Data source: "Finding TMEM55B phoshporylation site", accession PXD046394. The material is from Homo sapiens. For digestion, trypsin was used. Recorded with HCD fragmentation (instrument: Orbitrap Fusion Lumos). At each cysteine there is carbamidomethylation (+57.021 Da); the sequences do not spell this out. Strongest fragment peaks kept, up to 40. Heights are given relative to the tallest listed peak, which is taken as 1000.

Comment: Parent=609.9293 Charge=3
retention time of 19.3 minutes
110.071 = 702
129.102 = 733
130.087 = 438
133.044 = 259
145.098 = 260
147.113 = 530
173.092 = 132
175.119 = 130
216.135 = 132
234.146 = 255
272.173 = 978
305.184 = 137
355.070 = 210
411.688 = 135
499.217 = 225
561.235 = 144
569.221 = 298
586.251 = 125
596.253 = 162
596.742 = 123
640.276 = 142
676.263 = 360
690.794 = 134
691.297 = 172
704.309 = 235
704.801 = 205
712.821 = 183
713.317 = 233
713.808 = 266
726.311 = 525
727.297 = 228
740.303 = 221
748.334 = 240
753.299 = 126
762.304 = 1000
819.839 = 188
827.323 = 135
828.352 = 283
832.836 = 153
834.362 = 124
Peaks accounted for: 147.113 = y1, 234.146 = y2, 305.184 = y3, 712.821 = y15^2+, 748.334 = y16^2+, 828.352 = y17^2+, 586.251 = y18^3+, 173.092 = b2, 762.304 = b16^2+, 129.102 = y1-H2O, 130.087 = y1-NH3, 216.135 = y2-H2O, 704.309 = y15-NH3^2+, 819.839 = y17-NH3^2+, 753.299 = b16-H2O^2+, 832.836 = b18-NH3^2+, 145.098 = a2, 110.071 = immonium H, 133.044 = immonium C(cam), 713.317 = y15^2+ M+1
Candidate: ATCAPQHGAPGPGPADASK, carrying a calcium ion in place of two protons (+37.947 Da) at an undetermined site
Estimated probability: 40%
Close rivals: something else [60%]
Precursor neutral mass: 1826.766 Da